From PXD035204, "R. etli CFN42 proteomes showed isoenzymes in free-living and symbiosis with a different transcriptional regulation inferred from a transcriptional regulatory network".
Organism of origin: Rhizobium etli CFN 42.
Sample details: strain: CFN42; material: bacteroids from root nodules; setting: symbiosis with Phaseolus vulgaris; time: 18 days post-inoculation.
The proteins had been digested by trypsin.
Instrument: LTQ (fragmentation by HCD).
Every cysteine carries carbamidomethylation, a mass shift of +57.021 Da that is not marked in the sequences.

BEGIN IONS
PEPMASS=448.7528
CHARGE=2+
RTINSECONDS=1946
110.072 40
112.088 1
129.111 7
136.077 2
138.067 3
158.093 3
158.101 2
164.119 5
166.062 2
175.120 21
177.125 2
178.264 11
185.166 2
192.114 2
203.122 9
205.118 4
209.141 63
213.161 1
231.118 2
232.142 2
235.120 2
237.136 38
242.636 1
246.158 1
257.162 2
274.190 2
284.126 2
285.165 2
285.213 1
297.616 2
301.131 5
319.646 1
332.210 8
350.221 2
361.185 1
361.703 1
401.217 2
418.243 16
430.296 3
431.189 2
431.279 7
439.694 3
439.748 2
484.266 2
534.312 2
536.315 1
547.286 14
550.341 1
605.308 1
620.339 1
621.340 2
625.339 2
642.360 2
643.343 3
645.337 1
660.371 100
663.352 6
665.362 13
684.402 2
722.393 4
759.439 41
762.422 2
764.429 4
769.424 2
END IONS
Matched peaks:
175.120	y1 +R
274.190	y2 +V
418.243	y4 +GS
547.286	y5 +E
660.371	y6 +L
759.439	y7 +V
237.136	b2 +HV
350.221	b3 +L
722.393	b7
158.093	y1-NH3
257.162	y2-NH3
401.217	y4-NH3
642.360	y6-H2O
643.343	y6-NH3
332.210	b3-H2O
605.308	b6-H2O
209.141	a2
439.748	prec-H2O^2
185.166	internal VL-CO
213.161	internal VL
110.072	imm. H
112.088	imm. R-NH3
Sequences that fit:
1) HVLEGSVR 99%
Molecular formula: C38H65N13O12
Monoisotopic mass: 895.4876 Da
Precursor mass error: +3.9 ppm
Matched intensity: 74%
Backbone bonds with an ion: 6 of 7
From protein: Probable adenylate cyclase protein (RHE_PE00177, Q2K0G8)
Protein positions: 265-272
Neutral mass: 895.491 Da